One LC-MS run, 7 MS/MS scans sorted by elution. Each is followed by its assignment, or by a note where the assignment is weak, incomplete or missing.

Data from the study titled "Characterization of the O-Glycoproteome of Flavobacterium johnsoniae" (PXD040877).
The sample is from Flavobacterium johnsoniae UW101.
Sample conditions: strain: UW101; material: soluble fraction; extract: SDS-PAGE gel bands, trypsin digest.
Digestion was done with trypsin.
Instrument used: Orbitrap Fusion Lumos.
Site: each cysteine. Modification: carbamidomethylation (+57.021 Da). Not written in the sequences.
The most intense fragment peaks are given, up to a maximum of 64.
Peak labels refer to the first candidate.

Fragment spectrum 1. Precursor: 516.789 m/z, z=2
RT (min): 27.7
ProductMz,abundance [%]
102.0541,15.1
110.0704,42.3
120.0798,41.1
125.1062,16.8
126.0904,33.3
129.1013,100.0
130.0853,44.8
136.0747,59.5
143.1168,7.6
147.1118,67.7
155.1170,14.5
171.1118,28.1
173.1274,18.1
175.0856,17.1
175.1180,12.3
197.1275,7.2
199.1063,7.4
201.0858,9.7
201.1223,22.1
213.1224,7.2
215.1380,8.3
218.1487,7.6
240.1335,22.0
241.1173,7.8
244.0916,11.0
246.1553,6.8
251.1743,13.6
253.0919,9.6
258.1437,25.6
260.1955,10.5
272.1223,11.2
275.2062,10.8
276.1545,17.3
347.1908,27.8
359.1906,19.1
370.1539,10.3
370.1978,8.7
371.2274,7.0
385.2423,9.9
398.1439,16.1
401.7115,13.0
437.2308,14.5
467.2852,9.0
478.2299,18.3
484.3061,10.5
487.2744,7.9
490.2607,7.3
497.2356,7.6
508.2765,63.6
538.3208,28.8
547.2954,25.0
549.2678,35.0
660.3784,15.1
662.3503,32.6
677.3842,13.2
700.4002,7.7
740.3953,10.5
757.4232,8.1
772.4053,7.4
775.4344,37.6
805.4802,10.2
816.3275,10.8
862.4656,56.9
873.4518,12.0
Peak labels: 147.11 (y1); 276.15 (y2); 347.19 (y3); 478.23 (y4); 549.27 (y5); 662.35 (y6); 775.43 (y7); 862.47 (y8); 171.11 (b1); 258.14 (b2); 371.23 (b3); 484.31 (b4); 757.42 (b7); 129.10 (y1-H2O); 130.09 (y1-NH3); 240.13 (b2-H2O); 241.12 (b2-NH3); 467.29 (b4-NH3); 538.32 (b5-NH3); 740.40 (b7-NH3); 143.12 (a1); 508.28 (precursor-NH3^2); 173.13 (SL-CO internal); 201.09 (AE internal); 201.12 (SL internal); 385.24 (SLIA internal); 102.05 (imm. E)
Proposed sequence: [Acetyl]-KSLIAMAEK (90%)
Mods: acetylation on the N-terminus
Explained intensity: 57%
Measured neutral mass: 1031.563 Da

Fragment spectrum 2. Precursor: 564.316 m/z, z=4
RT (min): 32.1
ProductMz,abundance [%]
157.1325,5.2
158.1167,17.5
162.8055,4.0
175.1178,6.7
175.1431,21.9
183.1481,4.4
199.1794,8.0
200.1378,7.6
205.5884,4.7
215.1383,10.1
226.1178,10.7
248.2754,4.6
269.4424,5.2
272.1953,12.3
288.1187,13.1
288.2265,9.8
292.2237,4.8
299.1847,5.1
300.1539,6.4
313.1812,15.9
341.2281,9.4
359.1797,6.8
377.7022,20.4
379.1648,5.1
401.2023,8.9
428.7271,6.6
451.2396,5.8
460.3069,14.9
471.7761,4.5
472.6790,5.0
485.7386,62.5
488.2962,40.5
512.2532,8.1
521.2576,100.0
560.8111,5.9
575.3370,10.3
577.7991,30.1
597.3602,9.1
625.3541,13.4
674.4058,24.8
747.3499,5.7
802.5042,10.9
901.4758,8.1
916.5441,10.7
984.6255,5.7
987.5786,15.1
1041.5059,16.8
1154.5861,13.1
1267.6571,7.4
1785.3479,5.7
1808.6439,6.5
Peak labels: no ion series assigned
Proposed sequence: no peptide assigned
Measured neutral mass: 2253.235 Da

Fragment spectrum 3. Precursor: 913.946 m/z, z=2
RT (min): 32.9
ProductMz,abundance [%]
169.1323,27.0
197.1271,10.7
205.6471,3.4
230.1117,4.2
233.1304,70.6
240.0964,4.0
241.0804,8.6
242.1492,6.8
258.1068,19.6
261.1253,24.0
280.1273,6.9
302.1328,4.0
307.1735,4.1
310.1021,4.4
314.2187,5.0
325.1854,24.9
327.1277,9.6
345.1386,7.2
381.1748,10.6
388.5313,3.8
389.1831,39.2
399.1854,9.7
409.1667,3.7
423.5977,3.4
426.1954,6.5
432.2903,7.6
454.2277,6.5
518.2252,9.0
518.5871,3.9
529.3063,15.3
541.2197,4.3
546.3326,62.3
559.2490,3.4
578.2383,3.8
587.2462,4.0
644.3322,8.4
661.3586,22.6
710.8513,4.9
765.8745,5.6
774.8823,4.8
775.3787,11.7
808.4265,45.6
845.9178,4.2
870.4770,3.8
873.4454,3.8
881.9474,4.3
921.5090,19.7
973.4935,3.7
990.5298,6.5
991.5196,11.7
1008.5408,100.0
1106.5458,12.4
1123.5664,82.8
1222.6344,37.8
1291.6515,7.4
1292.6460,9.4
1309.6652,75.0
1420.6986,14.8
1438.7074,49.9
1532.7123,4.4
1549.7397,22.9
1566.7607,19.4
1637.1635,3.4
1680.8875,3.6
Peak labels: 432.29 (y3); 546.33 (y4); 661.36 (y5); 808.43 (y6); 921.51 (y7); 1008.54 (y8); 1123.57 (y9); 1222.63 (y10); 1309.67 (y11); 1438.71 (y12); 1566.76 (y13); 261.13 (b2); 389.18 (b3); 518.23 (b4); 314.22 (y2-NH3); 529.31 (y4-NH3); 644.33 (y5-NH3); 990.53 (y8-H2O); 991.52 (y8-NH3); 1106.55 (y9-NH3); 1291.65 (y11-H2O); 1292.65 (y11-NH3); 1420.70 (y12-H2O); 710.85 (y12-H2O^2); 1549.74 (y13-NH3); 774.88 (y13-H2O^2); 775.38 (y13-NH3^2); 197.13 (b2-CH4SO); 325.19 (b3-CH4SO); 454.23 (b4-CH4SO); 587.25 (b5-H2O); 233.13 (a2); 881.95 (precursor-CH4SO^2); 230.11 (QE-CO internal); 240.10 (QE-H2O internal); 242.15 (LQ internal); 258.11 (QE internal); 302.13 (SVD internal); 327.13 (QES-H2O internal); 345.14 (QES internal)
Proposed sequence: M[Oxidation]LQESVDSLFDNTR[Dimethyl]K (85%)
Mods: oxidation on M1 and dimethylation on R14
Explained intensity: 87%
Measured neutral mass: 1825.877 Da

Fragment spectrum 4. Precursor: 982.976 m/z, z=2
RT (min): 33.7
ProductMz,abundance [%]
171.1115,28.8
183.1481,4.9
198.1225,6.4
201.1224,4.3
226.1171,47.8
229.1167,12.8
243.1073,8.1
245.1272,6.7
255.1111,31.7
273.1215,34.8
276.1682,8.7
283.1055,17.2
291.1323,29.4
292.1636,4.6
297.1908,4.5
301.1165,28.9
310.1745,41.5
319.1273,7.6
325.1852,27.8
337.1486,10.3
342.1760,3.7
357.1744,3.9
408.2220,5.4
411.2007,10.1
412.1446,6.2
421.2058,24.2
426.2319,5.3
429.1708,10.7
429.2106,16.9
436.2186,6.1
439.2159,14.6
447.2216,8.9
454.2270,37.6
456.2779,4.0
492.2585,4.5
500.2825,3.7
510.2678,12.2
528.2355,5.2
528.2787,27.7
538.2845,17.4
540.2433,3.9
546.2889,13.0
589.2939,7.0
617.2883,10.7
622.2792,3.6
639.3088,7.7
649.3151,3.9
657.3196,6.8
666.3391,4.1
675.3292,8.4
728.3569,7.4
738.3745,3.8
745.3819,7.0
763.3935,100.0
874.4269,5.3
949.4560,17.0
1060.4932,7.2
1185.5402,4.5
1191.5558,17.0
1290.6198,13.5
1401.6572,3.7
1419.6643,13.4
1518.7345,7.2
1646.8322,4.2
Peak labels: 310.17 (y2); 439.22 (y3); 538.28 (y4); 666.34 (y5); 763.39 (y6); 949.46 (y8); 1191.56 (y10); 1290.62 (y11); 1419.66 (y12); 1518.73 (y13); 1646.83 (y14); 319.13 (b2); 447.22 (b3); 546.29 (b4); 675.33 (b5); 292.16 (y2-H2O); 421.21 (y3-H2O); 649.32 (y5-NH3); 745.38 (y6-H2O); 874.43 (y7-H2O); 1060.49 (y9-NH3); 1401.66 (y12-H2O); 301.12 (b2-H2O); 429.21 (b3-H2O); 528.28 (b4-H2O); 657.32 (b5-H2O); 1185.54 (b10-NH3); 291.13 (a2); 198.12 (PQ-CO internal); 201.12 (VE-CO internal); 226.12 (PQ internal); 229.12 (VE internal); 243.11 (NQ internal); 276.17 (FK internal); 325.19 (PQV internal); 342.18 (VNQ internal); 357.17 (QVE internal); 429.17 (NQGE internal); 454.23 (EPQV internal); 456.28 (KVEV internal); 617.29 (PQVEY internal)
Proposed sequence: [Acetyl]-EFKVEVNQGEPQVEYK (75%)
Measured neutral mass: 1963.937 Da

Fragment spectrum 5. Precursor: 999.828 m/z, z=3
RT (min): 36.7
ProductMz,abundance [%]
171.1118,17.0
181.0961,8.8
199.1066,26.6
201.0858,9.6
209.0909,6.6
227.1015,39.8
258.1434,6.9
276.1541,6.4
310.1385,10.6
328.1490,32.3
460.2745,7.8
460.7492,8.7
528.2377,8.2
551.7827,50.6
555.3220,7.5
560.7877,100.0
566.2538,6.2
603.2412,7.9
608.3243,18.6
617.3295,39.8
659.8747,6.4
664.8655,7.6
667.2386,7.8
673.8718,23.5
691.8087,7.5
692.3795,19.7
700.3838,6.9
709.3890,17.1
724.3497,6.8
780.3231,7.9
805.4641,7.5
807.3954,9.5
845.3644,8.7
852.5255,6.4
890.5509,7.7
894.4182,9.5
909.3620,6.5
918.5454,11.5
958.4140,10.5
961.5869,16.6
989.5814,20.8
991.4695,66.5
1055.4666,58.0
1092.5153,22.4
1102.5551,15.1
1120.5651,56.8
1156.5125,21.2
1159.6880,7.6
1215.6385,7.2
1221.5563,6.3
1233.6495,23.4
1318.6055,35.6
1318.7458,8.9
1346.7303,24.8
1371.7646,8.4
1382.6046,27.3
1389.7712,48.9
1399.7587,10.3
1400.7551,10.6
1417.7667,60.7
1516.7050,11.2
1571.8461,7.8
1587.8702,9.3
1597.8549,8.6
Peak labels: 276.15 (y2); 460.27 (y4); 724.35 (y6); 958.41 (y8); 1055.47 (y9); 528.24 (y9^2); 1156.51 (y10); 1382.60 (y12); 691.81 (y12^2); 201.09 (b2); 566.25 (b5); 1120.57 (b10); 560.79 (b10^2); 1233.65 (b11); 617.33 (b11^2); 1346.73 (b12); 673.87 (b12^2); 1417.77 (b13); 709.39 (b13^2); 258.14 (y2-H2O); 894.42 (y8-CH4SO); 991.47 (y9-CH4SO); 1092.52 (y10-CH4SO); 1221.56 (y11-CH4SO); 1318.61 (y12-CH4SO); 1516.71 (y14-CH4SO); 1102.56 (b10-H2O); 551.78 (b10-H2O^2); 1215.64 (b11-H2O); 608.32 (b11-H2O^2); 664.87 (b12-H2O^2); 1399.76 (b13-H2O); 1400.76 (b13-NH3); 700.38 (b13-H2O^2); 1597.85 (b15-H2O); 1318.75 (a12); 1389.77 (a13); 171.11 (GL internal); 181.10 (PT-H2O internal); 199.11 (PT internal); 209.09 (PE-H2O internal); 227.10 (PE internal); 310.14 (TPE-H2O internal); 328.15 (TPE internal); 667.24 (PSM[Oxidation]TM[Dioxidation]A internal)
Proposed sequence: EALDHGLRIDILAPTPETPSM[Oxidation]TM[Dioxidation]ALEK (85%)
Mods: oxidation on M21 and dioxidation on M23
Explained intensity: 85%
Measured neutral mass: 2996.462 Da

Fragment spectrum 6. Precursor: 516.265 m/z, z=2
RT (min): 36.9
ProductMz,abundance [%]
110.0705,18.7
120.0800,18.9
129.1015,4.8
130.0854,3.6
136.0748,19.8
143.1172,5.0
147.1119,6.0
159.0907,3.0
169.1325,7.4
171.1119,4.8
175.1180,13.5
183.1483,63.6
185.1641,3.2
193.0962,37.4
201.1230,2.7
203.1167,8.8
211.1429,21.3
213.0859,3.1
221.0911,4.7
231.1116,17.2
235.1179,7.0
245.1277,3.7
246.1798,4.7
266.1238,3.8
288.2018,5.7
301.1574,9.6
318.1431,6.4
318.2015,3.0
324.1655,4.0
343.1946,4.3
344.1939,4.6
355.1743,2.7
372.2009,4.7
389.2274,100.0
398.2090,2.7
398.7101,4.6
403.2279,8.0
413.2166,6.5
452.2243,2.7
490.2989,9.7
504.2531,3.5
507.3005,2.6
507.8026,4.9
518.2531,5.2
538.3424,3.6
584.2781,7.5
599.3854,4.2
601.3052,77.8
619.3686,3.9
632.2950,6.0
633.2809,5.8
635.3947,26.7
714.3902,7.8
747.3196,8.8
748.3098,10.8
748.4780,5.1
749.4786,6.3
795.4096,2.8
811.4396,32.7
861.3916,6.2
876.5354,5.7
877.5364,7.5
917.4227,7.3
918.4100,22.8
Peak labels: 389.23 (y2); 504.25 (y3); 601.31 (y4); 301.16 (y4^2); 714.39 (y5); 811.44 (y6); 221.09 (b2); 318.14 (b3); 372.20 (y2-NH3); 584.28 (y4-NH3); 413.22 (b4-H2O); 193.10 (a2); 183.15 (PI-CO internal); 211.14 (PI internal); 213.09 (PD internal); 136.07 (imm. Y); 159.09 (imm. W)
Proposed sequence: GYPIPDWR[Dimethyl] (25%)
Measured neutral mass: 1030.515 Da

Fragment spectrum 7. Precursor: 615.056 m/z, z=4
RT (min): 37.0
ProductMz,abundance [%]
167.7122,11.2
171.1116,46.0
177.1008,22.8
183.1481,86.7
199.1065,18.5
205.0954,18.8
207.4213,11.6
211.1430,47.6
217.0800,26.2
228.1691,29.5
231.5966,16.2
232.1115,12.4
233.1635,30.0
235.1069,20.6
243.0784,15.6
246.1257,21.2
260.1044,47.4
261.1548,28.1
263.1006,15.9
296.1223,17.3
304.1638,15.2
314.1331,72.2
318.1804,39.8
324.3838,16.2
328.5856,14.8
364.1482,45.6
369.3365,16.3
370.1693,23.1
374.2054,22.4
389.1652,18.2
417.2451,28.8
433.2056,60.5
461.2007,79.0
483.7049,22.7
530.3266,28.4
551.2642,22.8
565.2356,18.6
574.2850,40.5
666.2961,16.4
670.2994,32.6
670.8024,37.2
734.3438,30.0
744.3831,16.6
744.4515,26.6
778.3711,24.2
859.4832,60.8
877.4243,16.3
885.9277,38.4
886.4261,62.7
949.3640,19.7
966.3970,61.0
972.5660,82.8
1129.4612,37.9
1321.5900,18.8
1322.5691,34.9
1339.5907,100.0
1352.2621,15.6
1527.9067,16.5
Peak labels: 261.15 (y2); 551.26 (y4); 666.30 (y5); 966.40 (y8); 483.70 (y8^2); 1129.46 (y9); 565.24 (y9^2); 1339.59 (y11); 670.30 (y11^2); 734.34 (y12^2); 885.93 (y15^2); 211.14 (b2); 574.29 (b5); 744.38 (b7); 389.17 (y6-H2O^2); 949.36 (y8-NH3); 1321.59 (y11-H2O); 1322.57 (y11-NH3); 877.42 (y15-NH3^2); 183.15 (a2); 296.12 (PTD-H2O internal); 304.16 (GFV internal); 314.13 (PTD internal); 318.18 (FIG internal); 364.15 (TDF internal); 374.21 (PLY internal); 417.25 (IGFV internal); 433.21 (DFIG internal); 461.20 (PTDF internal); 670.80 (y11^2 iso1); 886.43 (y15^2 iso1)
Proposed sequence: IPTDFIGFVKPLYGNEDH[Oxidation]HNK (35%); alternatively IPTDFIGFVKPLYGNEDHH[Oxidation]NK (35%)
Too few site-determining ions to place the modification firmly.
Measured neutral mass: 2456.195 Da